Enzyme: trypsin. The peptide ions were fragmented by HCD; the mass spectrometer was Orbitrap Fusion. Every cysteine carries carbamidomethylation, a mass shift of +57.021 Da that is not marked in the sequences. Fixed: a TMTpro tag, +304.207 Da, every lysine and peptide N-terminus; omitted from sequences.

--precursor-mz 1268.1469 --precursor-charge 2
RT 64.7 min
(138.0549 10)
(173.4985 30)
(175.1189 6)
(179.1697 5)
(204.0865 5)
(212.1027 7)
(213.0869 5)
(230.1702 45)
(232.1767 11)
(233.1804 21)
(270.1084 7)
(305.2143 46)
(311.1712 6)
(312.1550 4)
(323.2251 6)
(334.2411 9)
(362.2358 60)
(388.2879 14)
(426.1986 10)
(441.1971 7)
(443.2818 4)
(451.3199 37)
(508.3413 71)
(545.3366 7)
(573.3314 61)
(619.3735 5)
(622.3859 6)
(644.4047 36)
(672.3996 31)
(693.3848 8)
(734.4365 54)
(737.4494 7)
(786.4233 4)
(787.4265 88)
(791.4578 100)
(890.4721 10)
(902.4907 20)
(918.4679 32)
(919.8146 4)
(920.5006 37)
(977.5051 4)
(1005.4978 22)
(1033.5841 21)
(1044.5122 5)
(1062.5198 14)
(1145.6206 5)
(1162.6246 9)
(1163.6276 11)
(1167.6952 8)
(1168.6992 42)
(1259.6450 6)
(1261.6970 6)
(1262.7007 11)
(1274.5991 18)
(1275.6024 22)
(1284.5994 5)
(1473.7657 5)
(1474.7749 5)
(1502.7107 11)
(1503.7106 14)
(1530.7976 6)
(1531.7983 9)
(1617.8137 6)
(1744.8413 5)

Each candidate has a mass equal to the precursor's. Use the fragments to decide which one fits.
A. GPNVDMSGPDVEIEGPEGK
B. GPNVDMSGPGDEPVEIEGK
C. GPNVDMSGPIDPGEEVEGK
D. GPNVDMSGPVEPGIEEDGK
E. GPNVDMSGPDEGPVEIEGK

A

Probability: 0.99
Assignments: internal PN at 212.1027, internal PD at 213.0869, internal GPD at 270.1084, tag ion at 305.2143, internal PNV at 311.1712, internal PDV at 312.1550, a1 at 334.2411, b1 at 362.2358, internal PNVD at 426.1986, internal PDVE at 441.1971, y1 at 451.3199, y2 at 508.3413, a3 at 545.3366, b3 at 573.3314, y3-H2O at 619.3735, a4 at 644.4047, b4 at 672.3996, y4 at 734.4365, b5 at 787.4265, y5 at 791.4578, a6 at 890.4721, y6-H2O at 902.4907, b6 at 918.4679, y6 at 920.5006, a7 at 977.5051, b7 at 1005.4978, y7 at 1033.5841, b8-H2O at 1044.5122, b8 at 1062.5198, y8 at 1162.6246, y8 13C at 1163.6276, precursor-NH3(2+) at 1259.6450, y9 at 1261.6970, b10 at 1274.5991, b10 13C at 1275.6024, y11 at 1473.7657, y11 13C at 1474.7749, b12 at 1502.7107, b12 13C at 1503.7106, y12 at 1530.7976, y12 13C at 1531.7983, b14 at 1744.8413